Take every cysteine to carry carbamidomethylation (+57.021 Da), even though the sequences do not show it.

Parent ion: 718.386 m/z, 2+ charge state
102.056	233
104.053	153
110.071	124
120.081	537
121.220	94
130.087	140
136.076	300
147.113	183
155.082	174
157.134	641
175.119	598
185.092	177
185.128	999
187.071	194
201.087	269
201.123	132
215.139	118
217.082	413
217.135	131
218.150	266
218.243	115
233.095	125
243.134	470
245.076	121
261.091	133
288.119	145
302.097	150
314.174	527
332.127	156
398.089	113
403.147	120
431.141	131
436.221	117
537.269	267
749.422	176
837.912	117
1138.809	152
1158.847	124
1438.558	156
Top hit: LAEMIELVTSMAK (confident)
Protein: Calcium-transporting ATPase (CHLRE_02g145100v5, A0A2K3E3U6)
Protein positions: 528-540
Species: Chlamydomonas reinhardtii
Precursor neutral mass: 1434.757 Da
Interpreted peaks: 147.113 is y1; 218.150 is y2; 436.221 is y4; 537.269 is y5; 749.422 is y7; 185.128 is b2; 314.174 is b3; 130.087 is y1-17; 201.123 is y2-17; 157.134 is a2; 332.127 is internal AEM; 102.056 is immonium E; 104.053 is immonium M

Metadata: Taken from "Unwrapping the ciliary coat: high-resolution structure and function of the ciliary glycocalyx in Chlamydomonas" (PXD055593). This sample is of Chlamydomonas reinhardtii origin. Recorded for this sample: strain: M32; genotype: wild type; material: isolated cilia. Digestion: trypsin. The instrument in this experiment was Q Exactive HF; ions were fragmented by HCD.